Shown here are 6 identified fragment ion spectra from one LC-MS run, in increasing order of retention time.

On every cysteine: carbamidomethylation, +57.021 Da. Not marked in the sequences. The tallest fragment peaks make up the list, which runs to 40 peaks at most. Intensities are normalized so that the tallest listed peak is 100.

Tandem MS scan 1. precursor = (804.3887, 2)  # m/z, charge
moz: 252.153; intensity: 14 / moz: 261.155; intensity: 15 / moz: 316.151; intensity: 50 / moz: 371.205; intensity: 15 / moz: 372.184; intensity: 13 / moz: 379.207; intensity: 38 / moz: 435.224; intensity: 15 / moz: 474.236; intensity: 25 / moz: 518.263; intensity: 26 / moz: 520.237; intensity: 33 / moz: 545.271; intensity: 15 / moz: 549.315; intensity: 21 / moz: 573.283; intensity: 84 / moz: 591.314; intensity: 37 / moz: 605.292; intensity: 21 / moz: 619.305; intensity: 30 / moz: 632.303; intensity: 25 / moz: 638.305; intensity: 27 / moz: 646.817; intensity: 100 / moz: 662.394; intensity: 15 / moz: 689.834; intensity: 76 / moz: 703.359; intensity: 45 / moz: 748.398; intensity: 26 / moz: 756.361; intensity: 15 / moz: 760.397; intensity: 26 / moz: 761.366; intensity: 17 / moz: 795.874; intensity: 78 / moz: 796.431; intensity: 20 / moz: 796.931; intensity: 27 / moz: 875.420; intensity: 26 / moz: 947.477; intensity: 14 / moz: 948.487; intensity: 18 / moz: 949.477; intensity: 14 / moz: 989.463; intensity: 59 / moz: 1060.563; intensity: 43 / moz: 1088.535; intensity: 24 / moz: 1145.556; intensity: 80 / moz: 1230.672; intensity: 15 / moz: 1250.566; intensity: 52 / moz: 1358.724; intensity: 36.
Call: SDIFGVNDKNEQNK - 0.99
Calculated mass: 1606.7587 Da | Explained intensity: 60% | Source protein: Microtubule-associated protein Jupiter (EDS130_LOCUS11653, A0A814CB82)
Interpreted peaks:
moz: 252.153; intensity: 14; id: n/a / moz: 261.155; intensity: 15; id: y(2) / moz: 316.151; intensity: 50; id: b(3) / moz: 371.205; intensity: 15; id: y(3)-H2O / moz: 372.184; intensity: 13; id: y(3)-NH3 / moz: 379.207; intensity: 38; id: n/a / moz: 435.224; intensity: 15; id: n/a / moz: 474.236; intensity: 25; id: n/a / moz: 518.263; intensity: 26; id: y(4) / moz: 520.237; intensity: 33; id: b(5) / moz: 545.271; intensity: 15; id: n/a / moz: 549.315; intensity: 21; id: n/a / moz: 573.283; intensity: 84; id: y(10)^2 / moz: 591.314; intensity: 37; id: a(6) / moz: 605.292; intensity: 21; id: n/a / moz: 619.305; intensity: 30; id: b(6) / moz: 632.303; intensity: 25; id: y(5) / moz: 638.305; intensity: 27; id: y(11)-NH3^2 / moz: 646.817; intensity: 100; id: y(11)^2 / moz: 662.394; intensity: 15; id: n/a / moz: 689.834; intensity: 76; id: n/a / moz: 703.359; intensity: 45; id: y(12)^2 / moz: 748.398; intensity: 26; id: n/a / moz: 756.361; intensity: 15; id: n/a / moz: 760.397; intensity: 26; id: y(6) / moz: 761.366; intensity: 17; id: n/a / moz: 795.874; intensity: 78; id: prec-NH3^2 / moz: 796.431; intensity: 20; id: n/a / moz: 796.931; intensity: 27; id: n/a / moz: 875.420; intensity: 26; id: y(7) / moz: 947.477; intensity: 14; id: n/a / moz: 948.487; intensity: 18; id: n/a / moz: 949.477; intensity: 14; id: n/a / moz: 989.463; intensity: 59; id: y(8) / moz: 1060.563; intensity: 43; id: n/a / moz: 1088.535; intensity: 24; id: y(9) / moz: 1145.556; intensity: 80; id: y(10) / moz: 1230.672; intensity: 15; id: n/a / moz: 1250.566; intensity: 52; id: n/a / moz: 1358.724; intensity: 36; id: n/a.
Likely interfering peptide: IHQAVITQINNETK, 2+, precursor 804.94. Ions: b(3) 379.207, b(5) 549.315, y(5) 605.292, y(8) 947.477, y(9) 1060.563, y(11) 1230.672, y(12) 1358.724

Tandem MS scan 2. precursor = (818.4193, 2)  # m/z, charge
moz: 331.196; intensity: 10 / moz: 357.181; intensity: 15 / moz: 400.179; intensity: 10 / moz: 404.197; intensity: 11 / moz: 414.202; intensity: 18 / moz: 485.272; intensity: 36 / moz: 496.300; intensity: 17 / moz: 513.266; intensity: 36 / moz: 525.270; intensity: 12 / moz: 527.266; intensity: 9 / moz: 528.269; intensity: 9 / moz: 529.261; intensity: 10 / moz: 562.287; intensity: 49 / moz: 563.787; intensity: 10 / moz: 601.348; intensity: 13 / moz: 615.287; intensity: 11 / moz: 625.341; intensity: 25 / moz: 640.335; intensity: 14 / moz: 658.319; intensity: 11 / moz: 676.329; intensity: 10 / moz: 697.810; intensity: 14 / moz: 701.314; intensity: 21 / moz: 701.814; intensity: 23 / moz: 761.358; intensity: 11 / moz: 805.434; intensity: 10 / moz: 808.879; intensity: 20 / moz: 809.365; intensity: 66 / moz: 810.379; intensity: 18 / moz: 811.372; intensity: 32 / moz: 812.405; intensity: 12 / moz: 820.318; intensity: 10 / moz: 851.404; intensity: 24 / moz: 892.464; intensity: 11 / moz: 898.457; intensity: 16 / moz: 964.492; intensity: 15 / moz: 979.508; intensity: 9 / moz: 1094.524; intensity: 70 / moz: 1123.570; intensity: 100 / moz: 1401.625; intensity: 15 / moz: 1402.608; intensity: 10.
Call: LQDGVPQCIEHLAR - 0.90
Calculated mass: 1634.8199 Da | Explained intensity: 39%
Interpreted peaks:
moz: 331.196; intensity: 10; id: n/a / moz: 357.181; intensity: 15; id: b(3) / moz: 400.179; intensity: 10; id: n/a / moz: 404.197; intensity: 11; id: n/a / moz: 414.202; intensity: 18; id: b(4) / moz: 485.272; intensity: 36; id: a(5) / moz: 496.300; intensity: 17; id: y(4) / moz: 513.266; intensity: 36; id: b(5) / moz: 525.270; intensity: 12; id: n/a / moz: 527.266; intensity: 9; id: n/a / moz: 528.269; intensity: 9; id: n/a / moz: 529.261; intensity: 10; id: n/a / moz: 562.287; intensity: 49; id: y(9)^2 / moz: 563.787; intensity: 10; id: n/a / moz: 601.348; intensity: 13; id: n/a / moz: 615.287; intensity: 11; id: n/a / moz: 625.341; intensity: 25; id: y(5) / moz: 640.335; intensity: 14; id: y(11)^2 / moz: 658.319; intensity: 11; id: n/a / moz: 676.329; intensity: 10; id: n/a / moz: 697.810; intensity: 14; id: n/a / moz: 701.314; intensity: 21; id: n/a / moz: 701.814; intensity: 23; id: n/a / moz: 761.358; intensity: 11; id: n/a / moz: 805.434; intensity: 10; id: n/a / moz: 808.879; intensity: 20; id: n/a / moz: 809.365; intensity: 66; id: n/a / moz: 810.379; intensity: 18; id: n/a / moz: 811.372; intensity: 32; id: n/a / moz: 812.405; intensity: 12; id: n/a / moz: 820.318; intensity: 10; id: n/a / moz: 851.404; intensity: 24; id: n/a / moz: 892.464; intensity: 11; id: n/a / moz: 898.457; intensity: 16; id: y(7) / moz: 964.492; intensity: 15; id: n/a / moz: 979.508; intensity: 9; id: n/a / moz: 1094.524; intensity: 70; id: n/a / moz: 1123.570; intensity: 100; id: y(9) / moz: 1401.625; intensity: 15; id: n/a / moz: 1402.608; intensity: 10; id: n/a.

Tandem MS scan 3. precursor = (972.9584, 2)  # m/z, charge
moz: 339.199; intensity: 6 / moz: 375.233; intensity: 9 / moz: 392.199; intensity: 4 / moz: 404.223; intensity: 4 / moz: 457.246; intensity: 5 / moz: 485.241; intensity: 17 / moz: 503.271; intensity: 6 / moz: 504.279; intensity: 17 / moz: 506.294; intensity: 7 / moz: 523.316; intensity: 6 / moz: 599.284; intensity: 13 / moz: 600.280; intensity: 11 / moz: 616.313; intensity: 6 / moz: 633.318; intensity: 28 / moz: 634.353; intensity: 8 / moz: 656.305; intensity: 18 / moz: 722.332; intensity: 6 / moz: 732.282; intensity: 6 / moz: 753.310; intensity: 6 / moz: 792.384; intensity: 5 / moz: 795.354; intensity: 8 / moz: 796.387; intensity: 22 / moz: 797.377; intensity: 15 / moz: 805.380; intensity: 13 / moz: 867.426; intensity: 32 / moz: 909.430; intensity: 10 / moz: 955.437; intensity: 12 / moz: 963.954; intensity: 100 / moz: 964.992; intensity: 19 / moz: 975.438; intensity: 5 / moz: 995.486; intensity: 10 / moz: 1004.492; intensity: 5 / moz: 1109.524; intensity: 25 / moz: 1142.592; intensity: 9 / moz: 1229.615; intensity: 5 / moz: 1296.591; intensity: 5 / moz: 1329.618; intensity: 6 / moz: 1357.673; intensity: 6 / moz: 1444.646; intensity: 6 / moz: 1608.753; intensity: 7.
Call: QPLYNGYNQAYEESIR - 0.99
Calculated mass: 1943.9014 Da | Explained intensity: 63%
Interpreted peaks:
moz: 339.199; intensity: 6; id: b(3) / moz: 375.233; intensity: 9; id: y(3) / moz: 392.199; intensity: 4; id: n/a / moz: 404.223; intensity: 4; id: n/a / moz: 457.246; intensity: 5; id: n/a / moz: 485.241; intensity: 17; id: b(4)-NH3 / moz: 503.271; intensity: 6; id: n/a / moz: 504.279; intensity: 17; id: y(4) / moz: 506.294; intensity: 7; id: n/a / moz: 523.316; intensity: 6; id: n/a / moz: 599.284; intensity: 13; id: b(5)-NH3 / moz: 600.280; intensity: 11; id: n/a / moz: 616.313; intensity: 6; id: b(5) / moz: 633.318; intensity: 28; id: y(5) / moz: 634.353; intensity: 8; id: n/a / moz: 656.305; intensity: 18; id: b(6)-NH3 / moz: 722.332; intensity: 6; id: y(12)^2 / moz: 732.282; intensity: 6; id: n/a / moz: 753.310; intensity: 6; id: n/a / moz: 792.384; intensity: 5; id: n/a / moz: 795.354; intensity: 8; id: y(13)-NH3^2 / moz: 796.387; intensity: 22; id: y(6) / moz: 797.377; intensity: 15; id: n/a / moz: 805.380; intensity: 13; id: n/a / moz: 867.426; intensity: 32; id: y(7) / moz: 909.430; intensity: 10; id: n/a / moz: 955.437; intensity: 12; id: n/a / moz: 963.954; intensity: 100; id: prec-H2O^2 / moz: 964.992; intensity: 19; id: n/a / moz: 975.438; intensity: 5; id: n/a / moz: 995.486; intensity: 10; id: y(8) / moz: 1004.492; intensity: 5; id: n/a / moz: 1109.524; intensity: 25; id: y(9) / moz: 1142.592; intensity: 9; id: n/a / moz: 1229.615; intensity: 5; id: n/a / moz: 1296.591; intensity: 5; id: n/a / moz: 1329.618; intensity: 6; id: y(11) / moz: 1357.673; intensity: 6; id: n/a / moz: 1444.646; intensity: 6; id: n/a / moz: 1608.753; intensity: 7; id: n/a.

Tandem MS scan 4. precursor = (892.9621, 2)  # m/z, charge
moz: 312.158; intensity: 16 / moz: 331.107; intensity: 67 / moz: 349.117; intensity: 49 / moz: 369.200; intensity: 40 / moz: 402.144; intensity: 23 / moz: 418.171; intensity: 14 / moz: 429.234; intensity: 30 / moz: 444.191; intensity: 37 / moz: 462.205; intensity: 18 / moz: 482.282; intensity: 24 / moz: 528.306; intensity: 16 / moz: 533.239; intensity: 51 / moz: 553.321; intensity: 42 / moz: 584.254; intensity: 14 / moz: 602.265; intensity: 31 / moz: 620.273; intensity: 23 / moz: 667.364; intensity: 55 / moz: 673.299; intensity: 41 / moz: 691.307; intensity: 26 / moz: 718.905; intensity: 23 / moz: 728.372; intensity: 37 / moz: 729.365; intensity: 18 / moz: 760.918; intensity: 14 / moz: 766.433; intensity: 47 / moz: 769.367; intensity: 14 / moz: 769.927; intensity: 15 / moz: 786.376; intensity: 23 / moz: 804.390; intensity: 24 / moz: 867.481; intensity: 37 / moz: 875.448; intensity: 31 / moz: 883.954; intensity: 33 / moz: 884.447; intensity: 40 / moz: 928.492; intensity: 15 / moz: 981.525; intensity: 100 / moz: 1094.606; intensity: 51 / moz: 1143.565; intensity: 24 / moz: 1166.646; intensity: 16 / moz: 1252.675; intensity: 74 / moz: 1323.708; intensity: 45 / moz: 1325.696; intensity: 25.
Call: CSTIASAINTVNALHGR - 0.99
Calculated mass: 1783.8999 Da | Explained intensity: 77%
Interpreted peaks:
moz: 312.158; intensity: 16; id: n/a / moz: 331.107; intensity: 67; id: b(3)-H2O / moz: 349.117; intensity: 49; id: b(3) / moz: 369.200; intensity: 40; id: y(3) / moz: 402.144; intensity: 23; id: n/a / moz: 418.171; intensity: 14; id: n/a / moz: 429.234; intensity: 30; id: n/a / moz: 444.191; intensity: 37; id: b(4)-H2O / moz: 462.205; intensity: 18; id: b(4) / moz: 482.282; intensity: 24; id: y(4) / moz: 528.306; intensity: 16; id: n/a / moz: 533.239; intensity: 51; id: b(5) / moz: 553.321; intensity: 42; id: y(5) / moz: 584.254; intensity: 14; id: n/a / moz: 602.265; intensity: 31; id: b(6)-H2O / moz: 620.273; intensity: 23; id: b(6) / moz: 667.364; intensity: 55; id: y(6) / moz: 673.299; intensity: 41; id: b(7)-H2O / moz: 691.307; intensity: 26; id: b(7) / moz: 718.905; intensity: 23; id: y(14)^2 / moz: 728.372; intensity: 37; id: n/a / moz: 729.365; intensity: 18; id: n/a / moz: 760.918; intensity: 14; id: y(15)-NH3^2 / moz: 766.433; intensity: 47; id: y(7) / moz: 769.367; intensity: 14; id: n/a / moz: 769.927; intensity: 15; id: n/a / moz: 786.376; intensity: 23; id: b(8)-H2O / moz: 804.390; intensity: 24; id: b(8) / moz: 867.481; intensity: 37; id: y(8) / moz: 875.448; intensity: 31; id: n/a / moz: 883.954; intensity: 33; id: prec-H2O^2 / moz: 884.447; intensity: 40; id: prec-NH3^2 / moz: 928.492; intensity: 15; id: n/a / moz: 981.525; intensity: 100; id: y(9) / moz: 1094.606; intensity: 51; id: y(10) / moz: 1143.565; intensity: 24; id: n/a / moz: 1166.646; intensity: 16; id: n/a / moz: 1252.675; intensity: 74; id: y(12) / moz: 1323.708; intensity: 45; id: y(13) / moz: 1325.696; intensity: 25; id: n/a.
Likely interfering peptide: ISEVVITNTVPHEFAK, 2+, precursor 892.49. Ions: b(4) 429.234, b(5) 528.306, y(6) 728.372, y(8) 928.492

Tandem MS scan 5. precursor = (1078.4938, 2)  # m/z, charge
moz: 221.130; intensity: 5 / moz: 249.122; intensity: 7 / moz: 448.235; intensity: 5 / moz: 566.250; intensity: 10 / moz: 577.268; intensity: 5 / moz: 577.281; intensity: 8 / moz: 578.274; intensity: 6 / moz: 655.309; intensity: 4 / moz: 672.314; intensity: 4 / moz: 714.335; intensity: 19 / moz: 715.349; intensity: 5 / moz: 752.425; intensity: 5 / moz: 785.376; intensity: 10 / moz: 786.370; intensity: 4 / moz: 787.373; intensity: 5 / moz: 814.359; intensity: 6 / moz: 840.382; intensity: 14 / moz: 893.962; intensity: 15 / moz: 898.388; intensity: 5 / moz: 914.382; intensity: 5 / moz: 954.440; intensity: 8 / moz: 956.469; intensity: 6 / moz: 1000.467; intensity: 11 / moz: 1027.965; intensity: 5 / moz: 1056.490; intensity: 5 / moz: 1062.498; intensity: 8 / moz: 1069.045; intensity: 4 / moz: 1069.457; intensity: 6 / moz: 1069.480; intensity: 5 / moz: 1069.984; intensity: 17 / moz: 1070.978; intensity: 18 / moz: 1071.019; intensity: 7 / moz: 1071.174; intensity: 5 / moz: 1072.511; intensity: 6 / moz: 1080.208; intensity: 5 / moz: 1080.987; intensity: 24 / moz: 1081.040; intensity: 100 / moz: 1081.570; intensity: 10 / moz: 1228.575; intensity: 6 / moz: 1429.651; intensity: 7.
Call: TFLDSYSNDLSQAHECIR - 0.99
Calculated mass: 2154.9640 Da | Explained intensity: 34%
Interpreted peaks:
moz: 221.130; intensity: 5; id: a(2) / moz: 249.122; intensity: 7; id: b(2) / moz: 448.235; intensity: 5; id: y(3) / moz: 566.250; intensity: 10; id: n/a / moz: 577.268; intensity: 5; id: n/a / moz: 577.281; intensity: 8; id: y(4) / moz: 578.274; intensity: 6; id: n/a / moz: 655.309; intensity: 4; id: n/a / moz: 672.314; intensity: 4; id: n/a / moz: 714.335; intensity: 19; id: y(5) / moz: 715.349; intensity: 5; id: n/a / moz: 752.425; intensity: 5; id: n/a / moz: 785.376; intensity: 10; id: y(6) / moz: 786.370; intensity: 4; id: a(7) / moz: 787.373; intensity: 5; id: n/a / moz: 814.359; intensity: 6; id: b(7) / moz: 840.382; intensity: 14; id: y(14)^2 / moz: 893.962; intensity: 15; id: n/a / moz: 898.388; intensity: 5; id: n/a / moz: 914.382; intensity: 5; id: n/a / moz: 954.440; intensity: 8; id: y(16)^2 / moz: 956.469; intensity: 6; id: n/a / moz: 1000.467; intensity: 11; id: y(8) / moz: 1027.965; intensity: 5; id: y(17)^2 / moz: 1056.490; intensity: 5; id: n/a / moz: 1062.498; intensity: 8; id: n/a / moz: 1069.045; intensity: 4; id: n/a / moz: 1069.457; intensity: 6; id: n/a / moz: 1069.480; intensity: 5; id: prec-H2O^2 / moz: 1069.984; intensity: 17; id: prec-NH3^2 / moz: 1070.978; intensity: 18; id: n/a / moz: 1071.019; intensity: 7; id: n/a / moz: 1071.174; intensity: 5; id: n/a / moz: 1072.511; intensity: 6; id: n/a / moz: 1080.208; intensity: 5; id: n/a / moz: 1080.987; intensity: 24; id: n/a / moz: 1081.040; intensity: 100; id: n/a / moz: 1081.570; intensity: 10; id: n/a / moz: 1228.575; intensity: 6; id: y(10) / moz: 1429.651; intensity: 7; id: y(12).

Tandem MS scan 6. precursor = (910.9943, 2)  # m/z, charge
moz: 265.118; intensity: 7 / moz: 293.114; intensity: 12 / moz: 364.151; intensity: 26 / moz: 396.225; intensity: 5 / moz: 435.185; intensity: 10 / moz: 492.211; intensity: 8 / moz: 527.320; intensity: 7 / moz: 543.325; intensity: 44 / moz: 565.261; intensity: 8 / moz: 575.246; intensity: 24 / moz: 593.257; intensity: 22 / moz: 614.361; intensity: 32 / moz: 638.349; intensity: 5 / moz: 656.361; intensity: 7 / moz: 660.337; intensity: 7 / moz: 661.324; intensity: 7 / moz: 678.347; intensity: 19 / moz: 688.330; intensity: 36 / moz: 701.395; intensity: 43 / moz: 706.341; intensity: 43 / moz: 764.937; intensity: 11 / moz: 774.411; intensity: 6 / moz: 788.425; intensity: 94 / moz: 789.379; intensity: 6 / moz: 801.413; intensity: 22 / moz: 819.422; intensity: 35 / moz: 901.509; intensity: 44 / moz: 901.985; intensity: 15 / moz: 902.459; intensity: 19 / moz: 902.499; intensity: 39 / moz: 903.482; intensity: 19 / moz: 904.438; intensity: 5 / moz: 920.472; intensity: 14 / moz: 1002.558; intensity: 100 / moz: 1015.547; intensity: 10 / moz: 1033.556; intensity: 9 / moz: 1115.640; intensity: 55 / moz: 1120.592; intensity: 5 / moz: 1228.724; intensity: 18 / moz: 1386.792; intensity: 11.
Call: YEAAGTLITLSSAPTAVR - 0.99
Calculated mass: 1819.9680 Da | Explained intensity: 88%
Interpreted peaks:
moz: 265.118; intensity: 7; id: a(2) / moz: 293.114; intensity: 12; id: b(2) / moz: 364.151; intensity: 26; id: b(3) / moz: 396.225; intensity: 5; id: n/a / moz: 435.185; intensity: 10; id: b(4) / moz: 492.211; intensity: 8; id: b(5) / moz: 527.320; intensity: 7; id: n/a / moz: 543.325; intensity: 44; id: y(5) / moz: 565.261; intensity: 8; id: a(6) / moz: 575.246; intensity: 24; id: b(6)-H2O / moz: 593.257; intensity: 22; id: b(6) / moz: 614.361; intensity: 32; id: y(6) / moz: 638.349; intensity: 5; id: n/a / moz: 656.361; intensity: 7; id: n/a / moz: 660.337; intensity: 7; id: n/a / moz: 661.324; intensity: 7; id: n/a / moz: 678.347; intensity: 19; id: a(7) / moz: 688.330; intensity: 36; id: b(7)-H2O / moz: 701.395; intensity: 43; id: y(7) / moz: 706.341; intensity: 43; id: b(7) / moz: 764.937; intensity: 11; id: y(16)^2 / moz: 774.411; intensity: 6; id: n/a / moz: 788.425; intensity: 94; id: y(8) / moz: 789.379; intensity: 6; id: n/a / moz: 801.413; intensity: 22; id: b(8)-H2O / moz: 819.422; intensity: 35; id: b(8) / moz: 901.509; intensity: 44; id: y(9) / moz: 901.985; intensity: 15; id: prec-H2O^2 / moz: 902.459; intensity: 19; id: b(9)-H2O / moz: 902.499; intensity: 39; id: n/a / moz: 903.482; intensity: 19; id: n/a / moz: 904.438; intensity: 5; id: n/a / moz: 920.472; intensity: 14; id: b(9) / moz: 1002.558; intensity: 100; id: y(10) / moz: 1015.547; intensity: 10; id: b(10)-H2O / moz: 1033.556; intensity: 9; id: b(10) / moz: 1115.640; intensity: 55; id: y(11) / moz: 1120.592; intensity: 5; id: b(11) / moz: 1228.724; intensity: 18; id: y(12) / moz: 1386.792; intensity: 11; id: y(14).

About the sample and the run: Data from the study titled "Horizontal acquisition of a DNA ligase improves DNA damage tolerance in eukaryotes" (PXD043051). Organism of origin: Adineta vaga. The digesting enzyme was trypsin. The spectra were recorded on timsTOF Pro.